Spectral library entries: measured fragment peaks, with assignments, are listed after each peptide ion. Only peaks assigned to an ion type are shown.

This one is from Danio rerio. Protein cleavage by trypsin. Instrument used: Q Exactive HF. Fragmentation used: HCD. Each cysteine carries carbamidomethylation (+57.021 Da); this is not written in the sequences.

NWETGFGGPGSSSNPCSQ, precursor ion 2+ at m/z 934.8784
<peak mz="120.081" i="35"/> <immonium F>
<peak mz="130.051" i="12"/> <y1-NH3+>
<peak mz="147.077" i="19"/> <y1+>
<peak mz="234.109" i="28"/> <y2+>
<peak mz="273.135" i="15"/> <a2+>
<peak mz="301.130" i="16"/> <b2+>
<peak mz="345.126" i="12"/> <internal-PCS>
<peak mz="394.138" i="11"/> <y3+>
<peak mz="430.176" i="13"/> <b3+>
<peak mz="491.193" i="100"/> <y4+>
<peak mz="1020.399" i="30"/> <y10+>
<peak mz="1077.422" i="11"/> <y11+>
<peak mz="1134.460" i="11"/> <y12+>
Confidence: firm

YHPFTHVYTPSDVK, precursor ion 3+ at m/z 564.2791
<peak mz="110.072" i="29"/> <immonium H>
<peak mz="120.082" i="18"/> <immonium F>
<peak mz="129.103" i="48"/> <y1-H2O+>
<peak mz="130.087" i="18"/> <y1-NH3+>
<peak mz="136.076" i="18"/> <immonium Y>
<peak mz="147.113" i="33"/> <y1+>
<peak mz="217.134" i="7"/> <internal-PF-CO>
<peak mz="245.129" i="8"/> <internal-PF>
<peak mz="246.182" i="39"/> <y2+>
<peak mz="273.134" i="30"/> <a2+>
<peak mz="300.119" i="17"/> <internal-PSD>
<peak mz="301.130" i="100"/> <b2+>
<peak mz="392.184" i="9"/> <b6++>
<peak mz="483.237" i="17"/> <internal-HPFT>
<peak mz="545.297" i="24"/> <y5+>
<peak mz="582.305" i="15"/> <internal-PFTHV>
<peak mz="646.345" i="12"/> <y6+>
<peak mz="695.855" i="30"/> <y12++>
<peak mz="745.364" i="9"/> <internal-PFTHVY>
<peak mz="791.393" i="6"/> <y7-H2O+>
<peak mz="809.405" i="28"/> <y7+>
<peak mz="908.475" i="14"/> <y8+>
<peak mz="1146.540" i="13"/> <b9+>
Confidence: firm

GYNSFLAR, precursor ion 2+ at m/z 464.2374
<peak mz="120.082" i="69"/> <immonium F>
<peak mz="136.076" i="89"/> <immonium Y>
<peak mz="175.120" i="48"/> <y1+>
<peak mz="193.098" i="100"/> <a2+>
<peak mz="221.094" i="15"/> <b2+>
<peak mz="359.240" i="18"/> <y3+>
<peak mz="506.309" i="21"/> <y4+>
<peak mz="593.344" i="40"/> <y5+>
<peak mz="690.358" i="38"/> <y6-NH3+>
<peak mz="707.383" i="79"/> <y6+>
Confidence: firm